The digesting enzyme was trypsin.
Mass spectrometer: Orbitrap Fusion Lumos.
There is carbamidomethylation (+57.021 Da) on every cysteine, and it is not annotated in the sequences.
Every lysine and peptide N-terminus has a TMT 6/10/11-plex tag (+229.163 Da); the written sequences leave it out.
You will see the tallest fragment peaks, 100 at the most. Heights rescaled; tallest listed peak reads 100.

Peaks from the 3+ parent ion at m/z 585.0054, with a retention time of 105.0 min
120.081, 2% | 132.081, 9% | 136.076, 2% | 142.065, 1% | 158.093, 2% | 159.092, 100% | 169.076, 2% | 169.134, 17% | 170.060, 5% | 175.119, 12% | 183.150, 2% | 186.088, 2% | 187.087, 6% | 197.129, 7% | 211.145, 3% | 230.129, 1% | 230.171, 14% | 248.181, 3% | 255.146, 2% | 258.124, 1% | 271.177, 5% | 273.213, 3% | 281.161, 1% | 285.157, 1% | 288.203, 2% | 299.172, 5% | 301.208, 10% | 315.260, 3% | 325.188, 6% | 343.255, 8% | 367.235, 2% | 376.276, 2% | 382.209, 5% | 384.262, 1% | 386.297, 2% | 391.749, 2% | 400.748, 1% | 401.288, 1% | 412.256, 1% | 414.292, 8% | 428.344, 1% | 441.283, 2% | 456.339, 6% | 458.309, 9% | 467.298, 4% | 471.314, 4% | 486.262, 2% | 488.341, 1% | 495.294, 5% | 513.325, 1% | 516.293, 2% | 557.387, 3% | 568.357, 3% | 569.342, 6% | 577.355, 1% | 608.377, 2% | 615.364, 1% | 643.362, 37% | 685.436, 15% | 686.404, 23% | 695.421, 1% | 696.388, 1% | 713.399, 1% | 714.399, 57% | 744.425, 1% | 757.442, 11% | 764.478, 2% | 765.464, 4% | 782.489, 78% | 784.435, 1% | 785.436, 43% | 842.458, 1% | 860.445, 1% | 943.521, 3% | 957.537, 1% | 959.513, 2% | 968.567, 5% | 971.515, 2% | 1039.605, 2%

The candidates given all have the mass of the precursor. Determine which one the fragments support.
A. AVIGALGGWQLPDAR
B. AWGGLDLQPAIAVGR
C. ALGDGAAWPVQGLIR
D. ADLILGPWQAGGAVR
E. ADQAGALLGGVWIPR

C

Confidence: 0.99
Fragment matches:
158.09: y1-17
159.09: imm. W
169.13: int. PV-28
175.12: y1
186.09: int. QG
197.13: int. PV
230.13: int. AW-28
230.17: whole tag
258.12: int. AW
271.18: y2-17
273.21: a1
285.16: int. VQG
288.20: y2
299.17: int. QGL
301.21: b1
325.19: int. PVQ
382.21: int. PVQG
384.26: y3-17
386.30: a2
391.75: y7^2
401.29: y3
412.26: int. QGLI
414.29: b2
441.28: y4-17
458.31: y4
471.31: b3
495.29: int. PVQGL
569.34: y5-17
608.38: int. PVQGLI
615.36: a5
643.36: b5
685.44: y6
686.40: a6
696.39: b6-18
714.40: b6
757.44: a7
765.46: y7-17
782.49: y7
785.44: b7
943.52: a8
968.57: y8
971.52: b8
1039.61: y9